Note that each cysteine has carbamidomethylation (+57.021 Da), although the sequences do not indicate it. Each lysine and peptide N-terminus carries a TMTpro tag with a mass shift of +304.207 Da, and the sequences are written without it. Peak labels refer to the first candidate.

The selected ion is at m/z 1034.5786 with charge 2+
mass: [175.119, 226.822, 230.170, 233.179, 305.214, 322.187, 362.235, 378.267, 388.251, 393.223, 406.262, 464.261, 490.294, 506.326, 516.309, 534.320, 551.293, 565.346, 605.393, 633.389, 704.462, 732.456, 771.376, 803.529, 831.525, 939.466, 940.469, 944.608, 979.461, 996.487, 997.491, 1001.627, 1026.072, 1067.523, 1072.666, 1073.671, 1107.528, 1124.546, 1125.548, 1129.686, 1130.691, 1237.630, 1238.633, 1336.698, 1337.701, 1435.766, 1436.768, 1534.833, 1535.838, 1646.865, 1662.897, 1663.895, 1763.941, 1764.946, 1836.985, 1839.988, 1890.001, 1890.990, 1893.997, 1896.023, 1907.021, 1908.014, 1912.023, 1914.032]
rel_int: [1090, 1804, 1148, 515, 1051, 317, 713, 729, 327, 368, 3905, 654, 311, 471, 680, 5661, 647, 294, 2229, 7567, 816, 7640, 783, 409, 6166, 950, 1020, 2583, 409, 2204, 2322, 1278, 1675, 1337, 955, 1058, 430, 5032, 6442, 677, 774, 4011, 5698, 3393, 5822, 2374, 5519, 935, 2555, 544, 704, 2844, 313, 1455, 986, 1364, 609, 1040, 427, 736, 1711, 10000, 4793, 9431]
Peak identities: 732.46 [b4], 633.39 [b3], 1125.55 [y12 iso1], 831.53 [b5], 1238.63 [y13 iso1], 534.32 [b2], 1124.55 [y12], 1237.63 [y13], 406.26 [b1], 1336.70 [y14], 944.61 [b6], 1435.77 [y15], 997.49 [y10 iso1], 605.39 [a3], 996.49 [y10], 1026.07 [prec-NH3++], 1067.52 [y11], 1001.63 [b7], 175.12 [y1], 1073.67 [b8 iso1], 305.21 [tag ion], 940.47 [y9 iso1], 1072.67 [b8], 939.47 [y9], 1534.83 [y16], 704.46 [a4], 771.38 [y7], 1130.69 [b9 iso1], 378.27 [a1], 1662.90 [y17], 516.31 [b2-H2O], 1129.69 [b9], 464.26 [y4], 551.29 [y5], 506.33 [a2], 1107.53 [y12-NH3], 979.46 [y10-NH3], 803.53 [a5], 393.22 [y3], 322.19 [y2]
Candidate sequences:
1. TQVVVLGAGPAGYSAAFR, 99%
PTMs: only the fixed ones | Molecular formula: C88[13C]7H151N23[15N]2O26 | Matched intensity: 61% | Bond coverage: 15 of 17 | Measured neutral mass: 2067.143 Da | Order not shown by the fragments: P10-A11, G12-Y13

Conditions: Enzyme: trypsin. Instrument used: Orbitrap Fusion Lumos.